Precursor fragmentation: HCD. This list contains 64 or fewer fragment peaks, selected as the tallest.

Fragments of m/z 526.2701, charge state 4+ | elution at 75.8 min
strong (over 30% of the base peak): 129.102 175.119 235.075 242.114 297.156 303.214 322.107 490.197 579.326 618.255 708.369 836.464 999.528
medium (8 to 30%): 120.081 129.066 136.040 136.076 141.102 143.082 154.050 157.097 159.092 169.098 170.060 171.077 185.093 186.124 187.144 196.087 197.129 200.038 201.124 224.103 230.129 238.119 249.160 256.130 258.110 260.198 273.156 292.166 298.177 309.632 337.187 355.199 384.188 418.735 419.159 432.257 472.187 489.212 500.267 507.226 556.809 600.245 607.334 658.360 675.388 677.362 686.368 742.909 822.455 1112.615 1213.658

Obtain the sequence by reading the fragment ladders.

Neutral mass 2101.051 Da (precursor m/z 526.2701, 4+).

y ladder as read from the C-terminus, with water plus a proton (19.018) as the base:
y1 175.119: +156.101 = R
y2 303.214: +128.095 = K
y3 432.257: +129.043 = E
y4 579.326: +147.069 = F
y5 708.369: +129.043 = E
y6 836.464: +128.095 = K
y7 999.528: +163.064 = Y
y8 1112.615: +113.087 = L/I
y9 1213.658: +101.043 = T
From the end of the y ladder to the whole peptide (MH+): 888.40 = a gap, left open

The b ladder begins at 1.007 (a proton) and is read from the N-terminus:
b2 235.075: +234.068 = a gap that could be M(+15.99) + S
b3 322.107: +87.032 = S
b4 419.159: +97.052 = P
b5 490.197: +71.038 = A
b6 618.255: +128.058 = Q

Given the precursor mass, the b ion at 618.255 and the y ion at 1213.658 break bonds that are 271.15 apart: a gap, left open

Together the steps give (234.068 Da)SPAQ(271.15 Da)TLYKEFEKR, with each open stretch written as its mass. Any L could be I.

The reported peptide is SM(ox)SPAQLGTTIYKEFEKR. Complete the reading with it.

234.068 = SM(ox) (calculated 234.067)
271.15 = LGT (calculated 271.153)
Peptide mass: 2101.051 Da (calculated).

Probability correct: 0.99
What each peak is:
175.119  y1
303.214  y2
432.257  y3
579.326  y4
708.369  y5
836.464  y6
418.735  y6^2+
999.528  y7
500.267  y7^2+
1112.615  y8
556.809  y8^2+
1213.658  y9
607.334  y9^2+
686.368  y11^2+
742.909  y12^2+
235.075  b2
322.107  b3
419.159  b4
490.197  b5
618.255  b6
677.362  y11-H2O^2+
171.077  b2-CH4SO
258.110  b3-CH4SO
472.187  b5-H2O
600.245  b6-H2O
141.102  int(PA-CO)
157.097  int(SP-CO)
169.098  int(PA)
185.093  int(SP)
238.119  int(SPA-H2O)
256.130  int(SPA)
292.166  int(YK)
297.156  int(PAQ)
384.188  int(SPAQ)
120.081  imm F
136.076  imm Y